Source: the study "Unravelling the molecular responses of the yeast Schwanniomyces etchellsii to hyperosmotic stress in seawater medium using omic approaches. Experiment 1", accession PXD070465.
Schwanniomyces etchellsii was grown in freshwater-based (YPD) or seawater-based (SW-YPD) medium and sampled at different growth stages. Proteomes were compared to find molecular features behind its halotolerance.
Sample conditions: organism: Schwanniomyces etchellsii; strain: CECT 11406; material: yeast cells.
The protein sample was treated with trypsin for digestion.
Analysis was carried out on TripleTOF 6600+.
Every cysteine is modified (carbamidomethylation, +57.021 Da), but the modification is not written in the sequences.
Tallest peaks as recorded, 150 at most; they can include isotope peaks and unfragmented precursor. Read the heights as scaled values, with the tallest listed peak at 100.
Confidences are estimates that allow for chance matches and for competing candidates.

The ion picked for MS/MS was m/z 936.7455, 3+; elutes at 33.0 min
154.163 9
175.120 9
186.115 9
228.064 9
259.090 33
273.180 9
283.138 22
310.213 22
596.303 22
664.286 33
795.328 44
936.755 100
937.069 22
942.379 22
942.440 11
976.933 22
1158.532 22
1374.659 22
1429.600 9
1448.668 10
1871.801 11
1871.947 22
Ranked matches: {"[Gln->pyro-Glu]-QIIEEMENSGHKIDCVFMSGGQCR": "probable, 90%"}
Modifications: cyclisation to pyroglutamate on the N-terminus
Calculated mass: 2807.2135 Da
Precursor mass error: +0.4 ppm
Matched intensity: 57%
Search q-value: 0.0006
Observed mass: 2807.215 Da
Order taken from the database: Q1-E5, M6-E7, N8-K12, I13-V16, S19-C23
Fragment assignments: 936.755 (parent³⁺), 795.328 (y7), 664.286 (y6), 310.213 (a3), 596.303 (b5), 942.379 (y8), 976.933 (y17²⁺), 175.120 (y1), 1429.600 (y12)